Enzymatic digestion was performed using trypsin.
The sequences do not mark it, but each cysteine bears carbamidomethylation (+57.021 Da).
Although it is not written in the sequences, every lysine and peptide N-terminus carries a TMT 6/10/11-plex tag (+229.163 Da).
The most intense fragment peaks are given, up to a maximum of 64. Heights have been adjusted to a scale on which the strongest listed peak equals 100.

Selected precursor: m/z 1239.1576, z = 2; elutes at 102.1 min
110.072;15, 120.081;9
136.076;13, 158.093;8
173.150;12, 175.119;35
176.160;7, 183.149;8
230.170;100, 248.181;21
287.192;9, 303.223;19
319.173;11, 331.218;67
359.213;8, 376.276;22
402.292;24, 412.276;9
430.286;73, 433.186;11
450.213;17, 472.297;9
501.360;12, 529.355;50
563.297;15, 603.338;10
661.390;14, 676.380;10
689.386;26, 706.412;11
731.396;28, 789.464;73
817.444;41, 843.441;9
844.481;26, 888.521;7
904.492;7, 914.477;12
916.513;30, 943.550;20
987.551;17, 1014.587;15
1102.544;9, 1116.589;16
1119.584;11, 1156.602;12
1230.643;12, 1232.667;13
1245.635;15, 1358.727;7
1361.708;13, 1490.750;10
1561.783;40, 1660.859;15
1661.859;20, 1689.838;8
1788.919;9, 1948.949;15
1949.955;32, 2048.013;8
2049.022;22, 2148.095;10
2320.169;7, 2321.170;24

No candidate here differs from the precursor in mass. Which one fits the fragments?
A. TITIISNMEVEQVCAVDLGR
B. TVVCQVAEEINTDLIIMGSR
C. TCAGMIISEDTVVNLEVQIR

Select B (TVVCQVAEEINTDLIIMGSR). Matches (b and y ions) = 4 for A, 26 for B and 2 for C.

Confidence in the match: confident
Peak annotations:
- 175.12: y1
- 319.17: y3
- 450.21: y4
- 563.30: y5
- 676.38: y6
- 789.46: y7
- 904.49: y8
- 1119.58: y10
- 1232.67: y11
- 1361.71: y12
- 1490.75: y13
- 1561.78: y14
- 1660.86: y15
- 1788.92: y16
- 1948.95: y17
- 2048.01: y18
- 331.22: b1
- 430.29: b2
- 529.36: b3
- 689.39: b4
- 817.44: b5
- 916.51: b6
- 987.55: b7
- 1116.59: b8
- 1245.64: b9
- 1358.73: b10
- 158.09: y1-NH3
- 433.19: y4-NH3
- 412.28: b2-H2O
- 303.22: a1
- 402.29: a2
- 501.36: a3
- 661.39: a4
- 888.52: a6
- 1230.64: precursor-NH3++
- 230.17: intact tag
- 1661.86: y15 isotope
- 1949.96: y17 isotope